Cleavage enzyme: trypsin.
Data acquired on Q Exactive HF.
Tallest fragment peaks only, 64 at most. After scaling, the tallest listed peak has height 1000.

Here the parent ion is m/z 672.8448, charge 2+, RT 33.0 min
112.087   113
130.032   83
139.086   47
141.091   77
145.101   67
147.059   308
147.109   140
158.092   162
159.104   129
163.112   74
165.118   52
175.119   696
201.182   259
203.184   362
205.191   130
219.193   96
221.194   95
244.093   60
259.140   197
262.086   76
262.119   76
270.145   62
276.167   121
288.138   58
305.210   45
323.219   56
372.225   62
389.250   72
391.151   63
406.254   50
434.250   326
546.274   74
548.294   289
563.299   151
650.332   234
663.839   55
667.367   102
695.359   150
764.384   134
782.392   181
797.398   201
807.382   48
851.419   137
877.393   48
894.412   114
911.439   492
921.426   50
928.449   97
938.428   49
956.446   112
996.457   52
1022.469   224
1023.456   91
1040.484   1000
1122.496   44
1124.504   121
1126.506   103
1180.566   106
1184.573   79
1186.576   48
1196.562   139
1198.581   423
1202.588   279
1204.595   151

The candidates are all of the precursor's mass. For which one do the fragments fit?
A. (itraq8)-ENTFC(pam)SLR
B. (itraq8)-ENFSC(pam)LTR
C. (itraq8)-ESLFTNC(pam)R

B
Series b and y, matched ions: 5 for A, 12 for B and 3 for C.

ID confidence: 90%
Peaks accounted for:
m/z 112.087: Imm-R-NH3
m/z 158.092: y1-NH3
m/z 175.119: y1
m/z 259.140: y2-NH3
m/z 262.086: internal-SC(pam)
m/z 262.119: internal-NF
m/z 276.167: y2
m/z 288.138: internal-C(pam)L
m/z 305.210: cleaved tag
m/z 372.225: y3-NH3
m/z 389.250: y3
m/z 406.254: a1
m/z 434.250: b1
m/z 546.274: y4-NH3
m/z 548.294: b2
m/z 563.299: y4
m/z 650.332: y5
m/z 663.839: precursor-H2O^2
m/z 667.367: a3
m/z 695.359: b3
m/z 764.384: b4-H2O
m/z 782.392: b4
m/z 797.398: y6
m/z 894.412: y7-NH3
m/z 911.439: y7
m/z 928.449: a5
m/z 938.428: b5-H2O
m/z 956.446: b5